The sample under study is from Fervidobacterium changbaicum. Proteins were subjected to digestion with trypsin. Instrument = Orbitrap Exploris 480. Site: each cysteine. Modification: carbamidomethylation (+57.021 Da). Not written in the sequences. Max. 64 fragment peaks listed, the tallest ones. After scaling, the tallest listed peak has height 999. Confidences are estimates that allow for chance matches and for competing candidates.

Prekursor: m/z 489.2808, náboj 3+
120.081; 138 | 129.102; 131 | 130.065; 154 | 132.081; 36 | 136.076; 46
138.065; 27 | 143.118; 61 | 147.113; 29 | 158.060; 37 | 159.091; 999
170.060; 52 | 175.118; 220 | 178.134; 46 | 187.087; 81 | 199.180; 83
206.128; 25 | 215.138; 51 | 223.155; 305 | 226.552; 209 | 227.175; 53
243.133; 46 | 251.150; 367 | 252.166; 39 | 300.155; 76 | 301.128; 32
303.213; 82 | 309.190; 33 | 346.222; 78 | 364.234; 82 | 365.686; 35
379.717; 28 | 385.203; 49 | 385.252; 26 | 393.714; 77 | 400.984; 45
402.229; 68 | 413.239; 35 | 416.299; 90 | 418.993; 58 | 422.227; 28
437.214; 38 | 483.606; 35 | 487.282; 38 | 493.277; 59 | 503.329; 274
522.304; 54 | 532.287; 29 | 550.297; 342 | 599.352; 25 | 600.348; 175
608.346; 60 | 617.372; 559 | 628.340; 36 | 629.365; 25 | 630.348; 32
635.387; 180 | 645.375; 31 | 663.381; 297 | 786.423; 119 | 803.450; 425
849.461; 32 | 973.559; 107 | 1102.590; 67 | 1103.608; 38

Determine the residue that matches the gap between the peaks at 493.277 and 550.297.
gap=57.020; residue=glycine (G); residue mass=57.021

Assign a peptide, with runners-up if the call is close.
HLLEGIWNSLKR (confident, 99%)

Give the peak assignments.
175.118 y1; 303.213 y2; 416.299 y3; 503.329 y4; 252.166 y4++; 617.372 y5; 309.190 y5++; 803.450 y6; 402.229 y6++; 973.559 y8; 487.282 y8++; 1102.590 y9; 608.346 y10++; 251.150 b2; 364.234 b3; 493.277 b4; 550.297 b5; 663.381 b6; 849.461 b7; 600.348 y5-NH3; 786.423 y6-NH3; 393.714 y6-NH3++; 346.222 b3-H2O; 532.287 b5-H2O; 645.375 b6-H2O; 223.155 a2; 522.304 a5; 635.387 a6; 483.606 precursor-NH3+++; 199.180 int LL-CO; 215.138 int LE-CO; 227.175 int LL; 243.133 int LE; 300.155 int LEG; 301.128 int WN; 413.239 int LLEG; 159.091 imm(W)

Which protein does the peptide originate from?
Aldo/keto reductase (CBS1_02535, A0ABX5QQV1), residues 97 to 108.

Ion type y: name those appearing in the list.
y1, y2, y3, y4, y5, y6, y8, y9 and y10.

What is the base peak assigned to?
The ion imm(W) accounts for m/z 159.091: the immonium ion of tryptophan.

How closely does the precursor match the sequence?
The calculated m/z comes out at 489.2807, for an error of +0.3 ppm.